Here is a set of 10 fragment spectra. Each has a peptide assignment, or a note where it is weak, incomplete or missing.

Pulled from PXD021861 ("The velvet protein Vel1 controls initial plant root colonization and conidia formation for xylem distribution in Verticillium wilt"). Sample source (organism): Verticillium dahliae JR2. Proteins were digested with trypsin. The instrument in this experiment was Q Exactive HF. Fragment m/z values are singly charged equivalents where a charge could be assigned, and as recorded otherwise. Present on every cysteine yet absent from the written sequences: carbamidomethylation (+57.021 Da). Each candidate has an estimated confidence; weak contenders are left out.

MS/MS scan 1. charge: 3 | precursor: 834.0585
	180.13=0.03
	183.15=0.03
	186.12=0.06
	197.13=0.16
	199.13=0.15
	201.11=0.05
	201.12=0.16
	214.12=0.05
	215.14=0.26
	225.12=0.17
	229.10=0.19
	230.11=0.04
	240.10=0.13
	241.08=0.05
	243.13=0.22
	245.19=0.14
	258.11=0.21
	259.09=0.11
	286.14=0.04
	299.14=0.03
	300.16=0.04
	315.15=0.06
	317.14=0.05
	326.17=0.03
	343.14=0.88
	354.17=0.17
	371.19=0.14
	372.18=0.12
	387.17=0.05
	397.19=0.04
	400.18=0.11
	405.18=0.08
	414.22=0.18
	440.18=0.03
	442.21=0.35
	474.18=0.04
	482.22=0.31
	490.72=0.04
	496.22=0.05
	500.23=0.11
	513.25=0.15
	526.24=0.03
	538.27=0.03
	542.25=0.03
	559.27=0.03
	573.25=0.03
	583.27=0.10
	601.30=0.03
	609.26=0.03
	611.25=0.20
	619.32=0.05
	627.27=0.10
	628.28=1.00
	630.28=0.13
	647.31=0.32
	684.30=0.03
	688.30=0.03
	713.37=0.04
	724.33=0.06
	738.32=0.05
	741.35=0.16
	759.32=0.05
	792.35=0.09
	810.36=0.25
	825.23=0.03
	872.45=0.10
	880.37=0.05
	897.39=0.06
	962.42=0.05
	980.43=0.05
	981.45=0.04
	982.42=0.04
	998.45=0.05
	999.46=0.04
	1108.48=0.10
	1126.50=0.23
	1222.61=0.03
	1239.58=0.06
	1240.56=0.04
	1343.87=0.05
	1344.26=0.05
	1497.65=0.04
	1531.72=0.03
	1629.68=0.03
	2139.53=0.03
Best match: EIEQFYSTQIEEMPMNVADLI
Estimated confidence: 99%
Calculated mass: 2499.1549 Da | Explained intensity: 48% | Backbone bonds with an ion: 12 of 20 | Protein's organism: Verticillium dahliae | Order not fixed by the main ion series: E1-I2, P14-D19
Ion assignments:
- y2, 245.19
- y8, 872.45
- b2, 243.13
- b3, 372.18
- b4, 500.23
- b5, 647.31
- b6, 810.36
- b7, 897.39
- b8, 998.45
- b9, 1126.50
- b10, 1239.58
- b12, 1497.65
- b2-H2O, 225.12
- b3-H2O, 354.17
- b4-H2O, 482.22
- b5-NH3, 630.28
- b6-H2O, 792.35
- b7-NH3, 880.37
- b8-H2O, 980.43
- b9-H2O, 1108.48
- a2, 215.14
- internal VAD, 286.14
- internal ADL, 300.16
- internal STQ, 317.14
- internal PMN, 343.14
- internal IEQ, 371.19
- internal NVAD, 400.18
- internal MPMN, 474.18
- internal PMNVA, 513.25

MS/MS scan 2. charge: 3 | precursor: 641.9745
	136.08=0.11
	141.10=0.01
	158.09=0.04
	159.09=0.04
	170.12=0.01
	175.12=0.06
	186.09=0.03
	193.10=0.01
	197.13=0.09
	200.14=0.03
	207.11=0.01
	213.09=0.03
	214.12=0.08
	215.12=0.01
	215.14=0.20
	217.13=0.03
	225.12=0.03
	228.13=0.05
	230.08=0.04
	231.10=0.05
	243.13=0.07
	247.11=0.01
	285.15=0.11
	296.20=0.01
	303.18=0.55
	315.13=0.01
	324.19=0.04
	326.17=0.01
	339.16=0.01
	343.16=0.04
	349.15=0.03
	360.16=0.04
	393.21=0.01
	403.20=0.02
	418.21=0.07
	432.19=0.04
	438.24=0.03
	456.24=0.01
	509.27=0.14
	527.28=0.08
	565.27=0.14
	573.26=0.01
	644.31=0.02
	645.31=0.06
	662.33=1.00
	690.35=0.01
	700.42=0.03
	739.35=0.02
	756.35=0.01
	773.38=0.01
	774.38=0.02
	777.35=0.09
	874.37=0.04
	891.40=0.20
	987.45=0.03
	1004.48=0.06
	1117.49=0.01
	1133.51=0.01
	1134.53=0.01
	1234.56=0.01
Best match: EIVNAYTELNDPFDQR
Estimated confidence: 99%
Calculated mass: 1922.9010 Da | Explained intensity: 86% | Backbone bonds with an ion: 12 of 15 | Protein's organism: Verticillium dahliae | Order not fixed by the main ion series: E1-I2, V3-N4, T7-E8
Ion assignments:
- y1, 175.12
- y2, 303.18
- y3, 418.21
- y4, 565.27
- y5, 662.33
- y6, 777.35
- y7, 891.40
- y8, 1004.48
- y10, 1234.56
- b2, 243.13
- b4, 456.24
- b5, 527.28
- b6, 690.35
- y1-NH3, 158.09
- y5-H2O, 644.31
- y7-NH3, 874.37
- y8-NH3, 987.45
- b2-H2O, 225.12
- b3-H2O, 324.19
- b4-H2O, 438.24
- b5-H2O, 509.27
- b7-H2O, 773.38
- a2, 215.14
- internal NA, 186.09
- internal LN-CO, 200.14
- internal DP, 213.09
- internal VN, 214.12
- internal LN, 228.13
- internal TE, 231.10
- internal VNA, 285.15
- internal LND, 343.16
- internal NAY, 349.15
- internal DPF, 360.16
- immonium Y, 136.08

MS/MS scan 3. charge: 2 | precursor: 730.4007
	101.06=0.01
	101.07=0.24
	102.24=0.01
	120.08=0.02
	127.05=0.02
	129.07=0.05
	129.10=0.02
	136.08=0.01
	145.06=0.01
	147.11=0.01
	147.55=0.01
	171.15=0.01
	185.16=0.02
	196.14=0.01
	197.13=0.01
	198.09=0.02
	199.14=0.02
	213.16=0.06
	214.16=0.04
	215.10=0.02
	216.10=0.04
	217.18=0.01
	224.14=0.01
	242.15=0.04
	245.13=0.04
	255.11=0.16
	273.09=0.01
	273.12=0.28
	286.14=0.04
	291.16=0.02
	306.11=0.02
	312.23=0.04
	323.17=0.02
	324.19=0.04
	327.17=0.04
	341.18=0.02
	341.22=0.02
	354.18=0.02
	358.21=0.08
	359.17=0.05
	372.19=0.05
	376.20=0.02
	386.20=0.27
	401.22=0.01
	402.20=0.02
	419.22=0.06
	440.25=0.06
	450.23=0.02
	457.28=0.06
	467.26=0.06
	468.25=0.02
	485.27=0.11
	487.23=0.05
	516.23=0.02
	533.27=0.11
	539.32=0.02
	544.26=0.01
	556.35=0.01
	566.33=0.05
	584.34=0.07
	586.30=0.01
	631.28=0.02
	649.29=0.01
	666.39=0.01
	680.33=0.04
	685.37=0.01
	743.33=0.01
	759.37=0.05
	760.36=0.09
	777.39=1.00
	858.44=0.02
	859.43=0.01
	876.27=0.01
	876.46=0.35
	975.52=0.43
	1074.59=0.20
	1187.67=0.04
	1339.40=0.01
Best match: GSQLVVVPFNQGSK
Estimated confidence: 99%
Calculated mass: 1458.7831 Da | Explained intensity: 88% | Backbone bonds with an ion: 11 of 13 | Order not fixed by the main ion series: G1-S2, G12-S13
Ion assignments:
- y1, 147.11
- y3, 291.16
- y4, 419.22
- y5, 533.27
- y6, 680.33
- y7, 777.39
- y8, 876.46
- y9, 975.52
- y10, 1074.59
- y11, 1187.67
- b2, 145.06
- b3, 273.12
- b4, 386.20
- b5, 485.27
- b6, 584.34
- y1-H2O, 129.10
- y4-H2O, 401.22
- y4-NH3, 402.20
- y5-NH3, 516.23
- y7-H2O, 759.37
- y7-NH3, 760.36
- y8-H2O, 858.44
- y8-NH3, 859.43
- b2-H2O, 127.05
- b3-H2O, 255.11
- b5-H2O, 467.26
- b5-NH3, 468.25
- b6-H2O, 566.33
- a3, 245.13
- a4, 358.21
- a5, 457.28
- a6, 556.35
- internal VV-CO, 171.15
- internal LV-CO, 185.16
- internal VP, 197.13
- internal SQ-H2O, 198.09
- internal VV, 199.14
- internal LV, 213.16
- internal QL-CO, 214.16
- internal SQ, 216.10
- internal QL, 242.15
- internal LVV, 312.23
- internal QLV, 341.22
- internal PFN, 359.17
- internal PFNQ, 487.23
- internal PFNQGS, 631.28
- immonium Q, 101.07
- immonium F, 120.08

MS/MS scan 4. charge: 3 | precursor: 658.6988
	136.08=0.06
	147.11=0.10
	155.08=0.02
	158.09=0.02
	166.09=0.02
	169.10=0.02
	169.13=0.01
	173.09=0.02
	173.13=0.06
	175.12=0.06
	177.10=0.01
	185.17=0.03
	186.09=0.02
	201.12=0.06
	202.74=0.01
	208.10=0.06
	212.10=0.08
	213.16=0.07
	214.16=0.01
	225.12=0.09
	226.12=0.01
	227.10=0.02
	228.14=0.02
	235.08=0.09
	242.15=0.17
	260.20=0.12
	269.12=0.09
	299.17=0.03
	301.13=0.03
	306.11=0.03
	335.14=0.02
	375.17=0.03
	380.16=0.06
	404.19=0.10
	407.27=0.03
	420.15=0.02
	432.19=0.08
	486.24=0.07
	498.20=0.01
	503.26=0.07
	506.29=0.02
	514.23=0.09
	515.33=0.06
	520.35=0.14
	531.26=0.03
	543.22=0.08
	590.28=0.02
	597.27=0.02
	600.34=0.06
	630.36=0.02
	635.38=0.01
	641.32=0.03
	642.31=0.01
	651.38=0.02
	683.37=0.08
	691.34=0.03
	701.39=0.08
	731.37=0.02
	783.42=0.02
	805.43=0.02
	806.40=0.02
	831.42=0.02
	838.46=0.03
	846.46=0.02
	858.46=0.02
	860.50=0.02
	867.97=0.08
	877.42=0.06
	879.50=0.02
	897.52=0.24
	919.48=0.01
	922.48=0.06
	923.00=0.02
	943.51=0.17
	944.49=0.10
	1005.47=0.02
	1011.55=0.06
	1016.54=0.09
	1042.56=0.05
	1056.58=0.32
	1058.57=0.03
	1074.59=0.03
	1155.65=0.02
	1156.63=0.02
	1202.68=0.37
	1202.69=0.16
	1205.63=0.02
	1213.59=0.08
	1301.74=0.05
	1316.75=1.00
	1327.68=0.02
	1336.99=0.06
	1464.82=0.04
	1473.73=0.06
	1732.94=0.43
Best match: IQGPNYVPGRKEDLFIK
Estimated confidence: 99%
Calculated mass: 1973.0734 Da | Explained intensity: 27% | Backbone bonds with an ion: 10 of 16 | Protein's organism: Verticillium dahliae | Order not fixed by the main ion series: I1-Q2, P4-N5, P8-E12
Ion assignments:
- y1, 147.11
- y2, 260.20
- y3, 407.27
- y4, 520.35
- y5, 635.38
- y10, 1202.69
- y11, 1301.74
- y11++, 651.38
- y12, 1464.82
- y14++, 838.46
- y15, 1732.94
- b2, 242.15
- b3, 299.17
- y15-NH3++, 858.46
- y16-NH3++, 922.48
- b2-NH3, 225.12
- a2, 214.16
- internal GPN, 269.12
- internal PNY, 375.17
- internal GPNY, 432.19
- immonium Y, 136.08

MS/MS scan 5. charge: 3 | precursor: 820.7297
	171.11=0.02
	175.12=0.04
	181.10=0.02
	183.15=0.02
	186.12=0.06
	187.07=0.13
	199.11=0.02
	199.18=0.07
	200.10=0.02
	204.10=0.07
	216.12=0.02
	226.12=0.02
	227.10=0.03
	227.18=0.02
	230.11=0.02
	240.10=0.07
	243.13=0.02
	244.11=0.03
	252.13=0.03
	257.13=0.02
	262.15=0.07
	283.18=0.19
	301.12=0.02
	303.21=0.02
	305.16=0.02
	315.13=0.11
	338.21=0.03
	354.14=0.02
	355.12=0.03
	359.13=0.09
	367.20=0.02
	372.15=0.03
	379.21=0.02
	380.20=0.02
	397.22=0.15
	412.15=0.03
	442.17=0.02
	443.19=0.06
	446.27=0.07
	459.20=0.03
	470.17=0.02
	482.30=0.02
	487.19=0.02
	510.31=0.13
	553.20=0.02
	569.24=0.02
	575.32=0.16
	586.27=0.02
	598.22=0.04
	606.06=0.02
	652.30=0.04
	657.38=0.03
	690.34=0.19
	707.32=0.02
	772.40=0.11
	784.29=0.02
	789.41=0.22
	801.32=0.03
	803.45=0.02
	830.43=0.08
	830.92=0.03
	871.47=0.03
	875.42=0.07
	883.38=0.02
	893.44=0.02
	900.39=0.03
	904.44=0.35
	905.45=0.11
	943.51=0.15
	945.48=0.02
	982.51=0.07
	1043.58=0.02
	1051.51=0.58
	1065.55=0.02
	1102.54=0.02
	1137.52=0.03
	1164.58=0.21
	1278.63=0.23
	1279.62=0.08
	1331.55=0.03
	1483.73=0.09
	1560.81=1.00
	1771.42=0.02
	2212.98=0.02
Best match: DAQQDGWVPGKNLFDVDEAISR
Estimated confidence: 99%
Calculated mass: 2459.1717 Da | Explained intensity: 69% | Backbone bonds with an ion: 15 of 21 | Protein's organism: Verticillium dahliae | Order not fixed by the main ion series: D1-A2, D5-W7, P9-K11, A19-I20
Ion assignments:
- y1, 175.12
- y2, 262.15
- y4, 446.27
- y5, 575.32
- y6, 690.34
- y7, 789.41
- y8, 904.44
- y9, 1051.51
- y10, 1164.58
- y11, 1278.63
- y14, 1560.81
- y15++, 830.43
- b2, 187.07
- b3, 315.13
- b4, 443.19
- b7, 801.32
- b8, 900.39
- b7-NH3, 784.29
- internal GK, 186.12
- internal AQ, 200.10
- internal GW, 244.11
- internal QQ, 257.13
- internal PGK, 283.18
- internal QDG, 301.12
- internal DGW, 359.13
- internal QQD, 372.15
- internal PGKN, 397.22
- internal PGKNL, 510.31
- internal PGKNLF, 657.38

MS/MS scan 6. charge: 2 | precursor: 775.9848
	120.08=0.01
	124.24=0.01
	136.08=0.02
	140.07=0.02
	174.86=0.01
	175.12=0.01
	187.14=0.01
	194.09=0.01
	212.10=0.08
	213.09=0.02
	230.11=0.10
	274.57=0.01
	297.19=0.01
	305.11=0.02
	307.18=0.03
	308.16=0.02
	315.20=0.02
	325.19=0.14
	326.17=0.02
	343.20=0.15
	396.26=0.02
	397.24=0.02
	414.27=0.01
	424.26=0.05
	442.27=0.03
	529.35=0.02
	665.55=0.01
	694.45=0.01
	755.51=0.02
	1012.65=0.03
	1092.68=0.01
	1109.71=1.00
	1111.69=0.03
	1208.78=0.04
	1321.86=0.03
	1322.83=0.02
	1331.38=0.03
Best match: QTLVPGTVLILLAGR
Estimated confidence: 99%
Calculated mass: 1549.9556 Da | Explained intensity: 84% | Backbone bonds with an ion: 7 of 14 | Protein's organism: Verticillium dahliae | Order not fixed by the main ion series: Q1-T2, G6-V8, L11-G14
Ion assignments:
- y1, 175.12
- y5, 529.35
- y7, 755.51
- y10, 1012.65
- y11, 1109.71
- y12, 1208.78
- y13, 1321.86
- b2, 230.11
- b3, 343.20
- b4, 442.27
- y11-NH3, 1092.68
- b2-H2O, 212.10
- b2-NH3, 213.09
- b3-H2O, 325.19
- b3-NH3, 326.17
- b4-H2O, 424.26
- a3, 315.20
- a4, 414.27

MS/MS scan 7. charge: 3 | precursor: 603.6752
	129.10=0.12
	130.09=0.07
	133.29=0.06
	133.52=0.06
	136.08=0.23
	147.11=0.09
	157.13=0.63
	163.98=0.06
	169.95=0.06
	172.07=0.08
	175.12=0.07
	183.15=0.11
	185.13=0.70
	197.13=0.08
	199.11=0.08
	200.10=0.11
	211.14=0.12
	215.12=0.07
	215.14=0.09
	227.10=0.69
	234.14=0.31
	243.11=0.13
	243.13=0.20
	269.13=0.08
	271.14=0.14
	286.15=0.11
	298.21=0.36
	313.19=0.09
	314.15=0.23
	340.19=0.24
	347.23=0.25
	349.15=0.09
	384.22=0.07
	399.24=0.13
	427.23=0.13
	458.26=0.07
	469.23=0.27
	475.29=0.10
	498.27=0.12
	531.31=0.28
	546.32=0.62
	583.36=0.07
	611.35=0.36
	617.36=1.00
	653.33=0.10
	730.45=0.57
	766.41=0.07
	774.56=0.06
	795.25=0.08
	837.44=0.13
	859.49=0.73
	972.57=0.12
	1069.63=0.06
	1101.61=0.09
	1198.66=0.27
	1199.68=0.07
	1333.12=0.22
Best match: ALIAGGGAPEIEIAAQLSK
Estimated confidence: 99%
Calculated mass: 1808.0044 Da | Explained intensity: 76% | Backbone bonds with an ion: 13 of 18 | Protein's organism: Verticillium dahliae | Order not fixed by the main ion series: A1-L2, A4-A8
Ion assignments:
- y1, 147.11
- y2, 234.14
- y3, 347.23
- y4, 475.29
- y5, 546.32
- y6, 617.36
- y7, 730.45
- y8, 859.49
- y9, 972.57
- y10, 1101.61
- y11, 1198.66
- b2, 185.13
- b3, 298.21
- b8, 611.35
- b10, 837.44
- y1-H2O, 129.10
- y1-NH3, 130.09
- y4-NH3, 458.26
- a2, 157.13
- a8, 583.36
- internal GGG, 172.07
- internal PE-CO, 199.11
- internal AQ, 200.10
- internal EI-CO, 215.14
- internal PE, 227.10
- internal AGGG, 243.11
- internal EI, 243.13
- internal AAQ, 271.14
- internal AQL, 313.19
- internal PEI, 340.19
- internal IAAQ, 384.22
- internal PEIE, 469.23

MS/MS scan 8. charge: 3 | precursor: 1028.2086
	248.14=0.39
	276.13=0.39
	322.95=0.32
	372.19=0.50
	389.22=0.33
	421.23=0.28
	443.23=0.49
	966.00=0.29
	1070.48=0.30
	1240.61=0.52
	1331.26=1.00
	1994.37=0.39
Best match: QFLAVIGDEDSVTGLLLAGIGHVSTGADQAK
Estimated confidence: 60%
Other candidates: something unlisted (40%)
Ion assignments:
- y13, 1240.61
- b2, 276.13
- b3, 389.22
- b3-NH3, 372.19
- b4-NH3, 443.23
- a2, 248.14

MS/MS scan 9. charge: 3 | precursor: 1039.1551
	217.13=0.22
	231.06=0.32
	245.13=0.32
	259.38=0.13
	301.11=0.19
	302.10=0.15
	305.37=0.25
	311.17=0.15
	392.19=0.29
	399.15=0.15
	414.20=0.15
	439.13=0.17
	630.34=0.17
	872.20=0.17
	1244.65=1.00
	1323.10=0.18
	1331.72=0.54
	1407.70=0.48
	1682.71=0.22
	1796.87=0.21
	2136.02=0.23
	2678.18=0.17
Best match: DDAPFFVLNSDVICDYPFEQLAQFHK
Estimated confidence: 60%
Other candidates: something unlisted (40%)
Ion assignments:
- y5, 630.34
- y10, 1244.65
- y11, 1407.70
- b2, 231.06
- b3, 302.10
- b4, 399.15
- internal PFF, 392.19

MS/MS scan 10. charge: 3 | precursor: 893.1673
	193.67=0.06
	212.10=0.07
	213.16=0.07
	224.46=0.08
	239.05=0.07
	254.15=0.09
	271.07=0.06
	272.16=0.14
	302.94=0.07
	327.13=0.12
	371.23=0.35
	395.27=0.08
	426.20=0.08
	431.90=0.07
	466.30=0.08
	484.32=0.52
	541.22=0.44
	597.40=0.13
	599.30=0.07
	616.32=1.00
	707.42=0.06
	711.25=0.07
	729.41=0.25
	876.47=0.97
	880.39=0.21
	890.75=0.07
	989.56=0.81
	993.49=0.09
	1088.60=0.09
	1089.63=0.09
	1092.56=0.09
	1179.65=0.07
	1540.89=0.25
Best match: ASLVLIPNDVDPIELVIFLPALCR
Estimated confidence: 90%
Calculated mass: 2676.4924 Da | Explained intensity: 82% | Backbone bonds with an ion: 9 of 23 | Protein's organism: Verticillium dahliae | Order not fixed by the main ion series: A1-L3, P7-D11, P12-V16, P20-R24
Ion assignments:
- y5, 616.32
- y6, 729.41
- y7, 876.47
- y8, 989.56
- y13, 1540.89
- b3, 272.16
- b4, 371.23
- b5, 484.32
- b6, 597.40
- y5-NH3, 599.30
- y19-H2O++, 1088.60
- b3-H2O, 254.15
- b5-H2O, 466.30
- internal PN, 212.10
- internal LV, 213.16
- internal PND, 327.13
- internal PNDV, 426.20
- internal PNDVD, 541.22